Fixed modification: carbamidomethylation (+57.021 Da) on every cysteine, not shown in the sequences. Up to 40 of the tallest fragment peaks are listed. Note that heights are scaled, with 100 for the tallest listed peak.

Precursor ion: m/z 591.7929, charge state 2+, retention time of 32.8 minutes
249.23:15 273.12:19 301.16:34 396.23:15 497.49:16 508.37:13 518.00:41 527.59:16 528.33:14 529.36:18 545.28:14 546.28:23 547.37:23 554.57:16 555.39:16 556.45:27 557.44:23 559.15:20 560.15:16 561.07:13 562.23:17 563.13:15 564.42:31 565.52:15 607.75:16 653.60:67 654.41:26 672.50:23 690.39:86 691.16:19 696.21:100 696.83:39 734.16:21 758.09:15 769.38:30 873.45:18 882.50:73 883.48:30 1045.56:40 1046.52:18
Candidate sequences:
#1 HYIDSTGVYK - 99%
Molecular formula: C54H79N13O17
Matched intensity: 29%
Cleavages seen: 5 of 9
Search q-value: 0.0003
Observed mass: 1181.571 Da
Annotated peaks: 273.12 a2; 301.16 b2; 396.23 b3-H2O; 529.36 b4; 654.41 y6; 769.38 y7; 873.45 b8; 882.50 y8; 883.48 y8 M+1; 1045.56 y9; 1046.52 y9 M+1

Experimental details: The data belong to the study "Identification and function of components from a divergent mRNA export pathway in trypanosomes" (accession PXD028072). Taxonomy: Trypanosoma cruzi Dm28c. Conditions of this sample: strain: Dm28c; genotype: wild type. The proteins underwent trypsin digestion. Acquisition was done on LTQ Orbitrap XL ETD. MS2 resolution: low (0.5 m/z tolerance).